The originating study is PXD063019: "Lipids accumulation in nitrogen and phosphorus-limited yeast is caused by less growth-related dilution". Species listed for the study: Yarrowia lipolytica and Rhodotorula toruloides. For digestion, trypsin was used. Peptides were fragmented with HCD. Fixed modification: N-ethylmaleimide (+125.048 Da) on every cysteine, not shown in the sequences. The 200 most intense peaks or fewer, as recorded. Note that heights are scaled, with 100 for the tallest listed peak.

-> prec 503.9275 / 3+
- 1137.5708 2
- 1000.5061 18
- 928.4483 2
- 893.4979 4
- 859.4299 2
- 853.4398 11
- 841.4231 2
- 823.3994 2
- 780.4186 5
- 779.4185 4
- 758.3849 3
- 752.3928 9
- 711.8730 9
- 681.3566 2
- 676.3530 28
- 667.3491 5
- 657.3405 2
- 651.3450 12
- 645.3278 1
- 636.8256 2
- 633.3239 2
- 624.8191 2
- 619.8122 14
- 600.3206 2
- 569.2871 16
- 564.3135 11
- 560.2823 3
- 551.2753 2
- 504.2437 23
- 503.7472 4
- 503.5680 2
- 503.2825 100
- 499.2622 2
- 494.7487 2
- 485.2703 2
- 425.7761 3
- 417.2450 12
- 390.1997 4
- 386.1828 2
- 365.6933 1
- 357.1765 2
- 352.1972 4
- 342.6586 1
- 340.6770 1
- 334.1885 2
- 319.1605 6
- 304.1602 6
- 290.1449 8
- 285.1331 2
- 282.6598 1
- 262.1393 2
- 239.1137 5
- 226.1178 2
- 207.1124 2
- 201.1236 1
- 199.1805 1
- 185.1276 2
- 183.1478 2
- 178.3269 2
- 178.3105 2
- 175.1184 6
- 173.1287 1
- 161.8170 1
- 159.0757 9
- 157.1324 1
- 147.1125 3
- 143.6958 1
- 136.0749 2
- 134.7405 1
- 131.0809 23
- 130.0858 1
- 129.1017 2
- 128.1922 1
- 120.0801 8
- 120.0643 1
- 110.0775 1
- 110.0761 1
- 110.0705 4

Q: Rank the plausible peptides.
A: SALTHFTTSFLER, 99%

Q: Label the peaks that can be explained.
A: y11++ (676.35); a2 (131.08); y8 (1000.51); y9++ (569.29); y10++ (619.81); y5 (651.35); y3 (417.25); y7 (853.44); y4 (564.31); y6 (752.39); b2 (159.08); y12++ (711.87); immonium F (120.08); y1 (175.12); y2 (304.16); y11-H2O++ (667.35); int. TH (239.11); immonium H (110.07); int. FLE (390.20); int. LTH (352.20); y9-H2O++ (560.28); b7 (758.38); y9 (1137.57); b8 (859.43); int. LTHF (499.26); int. THF (386.18); int. AL (185.13); b6 (657.34); b8-H2O (841.42); b9-H2O (928.45); int. LTH-H2O (334.19); int. HF (285.13); int. AL-CO (157.13); y4++ (282.66)

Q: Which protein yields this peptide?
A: BY PROTMAP: gi|472585803|gb|EMS23345.1| inosine/uridine-preferring nucleoside hydrolase [Rhodosporidium toruloides NP11] gi|647395803|emb|CDR37513.1| RHTO0S02e15830g1_1 [Rhodosporidium toruloides] (FGENESH: predicted gene_5.8, A0A0K3CDE1, Rhodotorula toruloides), residues 277 to 289.